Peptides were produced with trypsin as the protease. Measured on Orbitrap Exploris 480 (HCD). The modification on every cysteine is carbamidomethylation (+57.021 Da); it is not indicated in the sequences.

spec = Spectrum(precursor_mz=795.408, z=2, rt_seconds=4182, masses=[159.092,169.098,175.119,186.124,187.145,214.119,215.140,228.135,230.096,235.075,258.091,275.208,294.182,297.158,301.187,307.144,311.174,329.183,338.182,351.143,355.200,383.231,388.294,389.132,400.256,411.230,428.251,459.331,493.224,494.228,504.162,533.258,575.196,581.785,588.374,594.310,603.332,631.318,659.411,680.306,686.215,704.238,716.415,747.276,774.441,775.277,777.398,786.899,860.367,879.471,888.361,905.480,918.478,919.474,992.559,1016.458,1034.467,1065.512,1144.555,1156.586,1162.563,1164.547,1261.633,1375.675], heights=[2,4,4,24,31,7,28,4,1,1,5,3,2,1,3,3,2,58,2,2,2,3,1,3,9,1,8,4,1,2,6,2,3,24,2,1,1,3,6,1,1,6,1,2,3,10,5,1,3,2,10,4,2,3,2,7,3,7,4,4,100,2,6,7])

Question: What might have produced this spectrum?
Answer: TLNVPCMDAEALKK (99%)

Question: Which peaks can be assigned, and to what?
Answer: 275.208 y2; 388.294 y3; 459.331 y4; 588.374 y5; 659.411 y6; 774.441 y7; 905.480 y8; 1065.512 y9; 533.258 y9^2; 1162.563 y10; 581.785 y10^2; 1261.633 y11; 631.318 y11^2; 1375.675 y12; 215.140 b2; 329.183 b3; 428.251 b4; 1144.555 y10-18; 311.174 b3-18; 187.145 a2; 301.187 a3; 400.256 a4; 786.899 prec-17^2; 186.124 int NV-28; 214.119 int NV; 228.135 int LN; 230.096 int PC-28; 258.091 int PC; 389.132 int PCM; 504.162 int PCMD; 575.196 int PCMDA; 704.238 int PCMDAE

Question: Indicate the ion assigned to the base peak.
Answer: m/z 1162.563 is labelled y10, which refers to the last 10 residues (PCMDAEALKK), charge 1+.

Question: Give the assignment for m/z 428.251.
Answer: The peak at m/z 428.251 comes from b4, that is, the first 4 residues (TLNV), charge 1+.

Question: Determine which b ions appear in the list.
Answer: b2, b3 and b4.

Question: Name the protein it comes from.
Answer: Large ribosomal subunit protein uL1 (RpL10A, Q5UAS9), residues 79 to 92.